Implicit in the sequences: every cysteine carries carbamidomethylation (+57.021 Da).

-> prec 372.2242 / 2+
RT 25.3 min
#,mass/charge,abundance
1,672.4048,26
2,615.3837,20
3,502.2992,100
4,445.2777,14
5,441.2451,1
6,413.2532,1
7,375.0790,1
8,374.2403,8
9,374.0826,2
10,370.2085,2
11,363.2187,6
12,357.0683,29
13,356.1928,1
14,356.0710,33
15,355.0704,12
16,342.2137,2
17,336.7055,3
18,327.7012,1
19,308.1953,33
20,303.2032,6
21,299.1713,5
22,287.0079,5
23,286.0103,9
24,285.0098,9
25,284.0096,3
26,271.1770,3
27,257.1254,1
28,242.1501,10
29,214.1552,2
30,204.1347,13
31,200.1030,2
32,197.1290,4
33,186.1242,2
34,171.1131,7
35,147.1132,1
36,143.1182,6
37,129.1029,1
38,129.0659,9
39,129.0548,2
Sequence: AGLGAAVGK [0.99]
Modified residues: none; Chemical formula: C32H58N10O10; Calculated monoisotopic mass: 742.4337 Da; Precursor error: +0.1 ppm; Cleavages seen: 8 of 8; Species: Homo sapiens; Order taken from the database: none
Identified fragments: 129.0659 b2 | 129.1029 y1-H2O | 143.1182 int. GL-CO | 147.1132 y1 | 171.1131 int. GL | 186.1242 y2-H2O | 200.1030 int. GAA | 204.1347 y2 | 214.1552 a3 | 242.1501 b3 | 271.1770 a4 | 299.1713 b4 | 303.2032 y3 | 308.1953 y7²⁺ | 336.7055 y8²⁺ | 342.2137 a5 | 363.2187 parent-H2O²⁺ | 370.2085 b5 | 374.2403 y4 | 413.2532 a6 | 441.2451 b6 | 445.2777 y5 | 502.2992 y6 | 615.3837 y7 | 672.4048 y8

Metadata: Sample: Homo sapiens. Fragmentation was carried out by HCD.